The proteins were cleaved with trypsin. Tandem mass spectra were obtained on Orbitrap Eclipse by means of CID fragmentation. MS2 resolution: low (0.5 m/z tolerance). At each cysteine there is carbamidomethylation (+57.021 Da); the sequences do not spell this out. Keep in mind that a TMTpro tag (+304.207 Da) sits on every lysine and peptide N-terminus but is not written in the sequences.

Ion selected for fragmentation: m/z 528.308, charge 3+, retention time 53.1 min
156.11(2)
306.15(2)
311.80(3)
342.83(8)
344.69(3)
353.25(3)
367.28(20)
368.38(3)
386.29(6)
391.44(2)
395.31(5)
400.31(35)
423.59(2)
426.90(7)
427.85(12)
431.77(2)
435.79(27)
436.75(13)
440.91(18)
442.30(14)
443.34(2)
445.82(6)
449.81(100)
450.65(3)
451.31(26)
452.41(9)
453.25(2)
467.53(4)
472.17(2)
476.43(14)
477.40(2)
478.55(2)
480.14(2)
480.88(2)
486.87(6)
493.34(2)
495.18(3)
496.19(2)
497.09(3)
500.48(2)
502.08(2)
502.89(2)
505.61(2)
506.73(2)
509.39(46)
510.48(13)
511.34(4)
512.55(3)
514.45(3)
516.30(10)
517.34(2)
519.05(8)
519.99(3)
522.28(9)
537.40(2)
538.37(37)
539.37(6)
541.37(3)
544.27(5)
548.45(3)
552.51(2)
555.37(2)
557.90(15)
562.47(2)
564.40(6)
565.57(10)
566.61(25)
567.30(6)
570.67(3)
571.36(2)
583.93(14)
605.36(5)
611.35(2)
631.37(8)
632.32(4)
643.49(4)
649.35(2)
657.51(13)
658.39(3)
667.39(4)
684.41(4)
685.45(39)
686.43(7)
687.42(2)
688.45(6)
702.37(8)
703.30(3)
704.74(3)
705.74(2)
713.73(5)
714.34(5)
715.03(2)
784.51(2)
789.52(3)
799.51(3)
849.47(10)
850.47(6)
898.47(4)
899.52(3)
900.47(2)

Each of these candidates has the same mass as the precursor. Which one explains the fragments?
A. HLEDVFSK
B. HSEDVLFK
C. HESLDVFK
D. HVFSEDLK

A - HLEDVFSK. Matches (b and y ions) = 17 for A, 7 for B, 9 for C and 11 for D.

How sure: very strong, 99%
Fragment annotation:
* 449.81 = b5(2+)
* 685.45 = y3
* 538.37 = y2
* 400.31 = b4(2+)
* 451.31 = y1
* 440.91 = b5-H2O(2+)
* 557.90 = b7-H2O(2+)
* 442.30 = b1
* 452.41 = y1 M+1
* 522.28 = parent-H2O(3+)
* 342.83 = b3(2+)
* 686.43 = y3 M+1
* 539.37 = y2 M+1
* 898.47 = b5
* 684.41 = b3
* 799.51 = b4
* 443.34 = b1 M+1
* 784.51 = y4